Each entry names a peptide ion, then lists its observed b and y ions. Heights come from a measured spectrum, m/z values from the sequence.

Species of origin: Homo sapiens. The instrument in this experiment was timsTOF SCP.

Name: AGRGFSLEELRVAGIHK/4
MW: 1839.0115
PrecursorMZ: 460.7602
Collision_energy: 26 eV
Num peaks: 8
447.288 19 y8++
454.277 91 y4+
489.257 71 b5+
511.809 79 y9++
576.289 41 b6+
576.330 100 y10++
624.383 80 y6+
780.484 51 y7+

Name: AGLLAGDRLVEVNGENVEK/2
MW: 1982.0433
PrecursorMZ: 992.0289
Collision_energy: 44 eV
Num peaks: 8
276.155 80 y2+
375.224 63 y3+
489.267 62 y4+
675.331 100 y6+
789.374 56 y7+
867.505 68 b9+
1017.485 16 y9+
1095.616 41 b11+

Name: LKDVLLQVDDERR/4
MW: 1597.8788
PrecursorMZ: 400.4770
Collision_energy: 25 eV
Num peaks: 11
288.148 21 y4++
331.220 66 y2+
345.662 93 y5++
357.213 80 b3+
395.196 100 y6++
456.282 68 b4+
459.225 95 y7++
460.263 77 y3+
515.767 89 y8++
569.366 31 b5+
690.317 15 y5+

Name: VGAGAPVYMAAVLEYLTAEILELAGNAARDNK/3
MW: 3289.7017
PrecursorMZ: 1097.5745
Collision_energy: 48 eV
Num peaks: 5
356.193 88 b5+
552.314 76 b7+
715.377 100 b8+
916.460 26 y9+
1087.560 52 b12+

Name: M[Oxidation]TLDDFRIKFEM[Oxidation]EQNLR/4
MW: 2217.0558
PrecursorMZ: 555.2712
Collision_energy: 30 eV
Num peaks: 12
402.246 100 y3+
403.695 71 y6++
477.201 62 b4+
530.305 89 y4+
605.798 78 y9++
659.347 74 y5+
662.340 65 y10++
740.390 67 y11++
813.925 88 y12++
871.438 85 y13++
928.952 65 y14++
935.425 24 y7+

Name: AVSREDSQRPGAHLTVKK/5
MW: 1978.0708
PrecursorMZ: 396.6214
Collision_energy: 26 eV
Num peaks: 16
275.208 45 y2+
294.708 30 y5++
373.177 38 b7++
374.276 56 y3+
414.246 34 b4+
475.324 80 y4+
475.793 100 y9++
543.289 48 b5+
588.408 39 y5+
592.294 92 b11++
627.813 23 b12++
658.315 30 b6+
696.342 43 b13++
725.467 58 y6+
853.525 21 y8+
950.578 20 y9+

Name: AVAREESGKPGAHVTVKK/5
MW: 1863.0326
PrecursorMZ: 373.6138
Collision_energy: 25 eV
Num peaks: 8
374.276 93 y3+
391.748 100 y7++
468.785 82 y9++
475.324 61 y4+
574.392 80 y5+
711.451 48 y6+
839.510 26 y8+
936.562 43 y9+

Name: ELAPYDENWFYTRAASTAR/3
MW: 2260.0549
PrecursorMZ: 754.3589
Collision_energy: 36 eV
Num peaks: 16
243.134 54 b2+
314.171 63 b3+
417.233 89 y8++
498.765 68 y9++
505.273 40 y5+
572.299 80 y10++
576.310 70 y6+
665.339 42 y11++
689.314 27 b6+
786.881 34 y13++
833.459 37 y8+
843.383 5 b13++
844.395 100 y14++
925.926 65 y15++
974.453 79 y16++
1009.971 45 y17++

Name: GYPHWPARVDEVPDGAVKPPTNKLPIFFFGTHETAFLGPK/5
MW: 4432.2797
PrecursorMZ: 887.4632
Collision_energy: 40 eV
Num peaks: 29
301.187 43 y3+
318.145 60 b3+
414.271 32 y4+
455.204 96 b4+
500.267 88 y9++
550.790 52 y10++
561.340 40 y5+
579.301 80 y11++
590.288 100 b10++
632.377 33 y6+
641.283 66 b5+
652.835 80 y12++
654.810 75 b11++
704.344 85 b12++
726.370 48 y13++
733.424 32 y7+
738.336 44 b6+
799.904 58 y14++
810.384 60 b14++
862.467 28 y8+
874.413 56 b16++
904.972 34 y16++
923.947 66 b17++
987.995 42 b18++
999.526 25 y9+
1100.573 6 y10+
1157.595 32 y11+
1181.633 70 y21++
1230.160 56 y22++

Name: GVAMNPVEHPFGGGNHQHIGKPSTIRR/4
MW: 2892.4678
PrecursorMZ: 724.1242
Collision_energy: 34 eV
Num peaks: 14
228.134 34 b3+
359.175 21 b4+
457.780 45 y8++
473.218 100 b5+
514.322 41 y9++
582.852 50 y10++
669.339 24 b7+
715.410 43 y12++
729.437 29 y6+
801.368 43 b16++
865.397 50 b17++
980.025 50 y18++
1048.554 39 y19++
1113.075 31 y20++

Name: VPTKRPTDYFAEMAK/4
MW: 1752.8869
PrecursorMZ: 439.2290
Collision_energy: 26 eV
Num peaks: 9
349.190 54 y3+
448.253 100 b8++
478.233 71 y4+
549.270 72 y5+
582.372 55 b5+
603.319 63 b10++
638.838 61 b11++
696.339 53 y6+
895.500 7 b8+